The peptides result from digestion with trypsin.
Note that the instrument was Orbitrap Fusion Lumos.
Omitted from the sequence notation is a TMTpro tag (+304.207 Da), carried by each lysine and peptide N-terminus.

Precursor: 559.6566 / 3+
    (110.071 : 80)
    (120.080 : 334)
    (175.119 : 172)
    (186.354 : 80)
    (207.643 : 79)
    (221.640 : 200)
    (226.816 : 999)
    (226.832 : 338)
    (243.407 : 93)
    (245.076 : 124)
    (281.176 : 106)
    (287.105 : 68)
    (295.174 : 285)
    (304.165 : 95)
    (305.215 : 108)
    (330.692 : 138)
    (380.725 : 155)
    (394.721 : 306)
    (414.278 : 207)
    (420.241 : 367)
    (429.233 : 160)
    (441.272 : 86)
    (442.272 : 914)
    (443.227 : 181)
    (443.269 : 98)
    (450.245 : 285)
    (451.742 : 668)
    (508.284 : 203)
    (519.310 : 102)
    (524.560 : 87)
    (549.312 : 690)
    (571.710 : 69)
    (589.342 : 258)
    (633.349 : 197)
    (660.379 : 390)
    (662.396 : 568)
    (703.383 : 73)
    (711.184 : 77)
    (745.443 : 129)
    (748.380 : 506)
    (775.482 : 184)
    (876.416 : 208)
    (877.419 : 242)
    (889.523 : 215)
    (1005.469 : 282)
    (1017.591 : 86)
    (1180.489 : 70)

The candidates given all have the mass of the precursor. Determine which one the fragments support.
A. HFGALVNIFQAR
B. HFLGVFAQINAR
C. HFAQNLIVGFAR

C: HFAQNLIVGFAR. Matched b and y ions: 5 for A, 5 for B and 15 for C.

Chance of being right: 0.99
Assignments: {"b(1)": 442.272, "y(5)": 549.312, "b(5)++": 451.742, "y(6)": 662.396, "b(3)": 660.379, "Imm-F": 120.080, "b(4)++": 394.721, "b(2)++": 295.174, "y(4)": 450.245, "b(2)": 589.342, "y(8)": 889.523, "a(1)": 414.278, "b(6)++": 508.284, "b(1)++": 221.640, "y(7)": 775.482, "b(5)-NH3++": 443.227, "y(1)": 175.119, "b(3)++": 330.692, "whole tag": 305.215, "internal VGF": 304.165, "Imm-H": 110.071}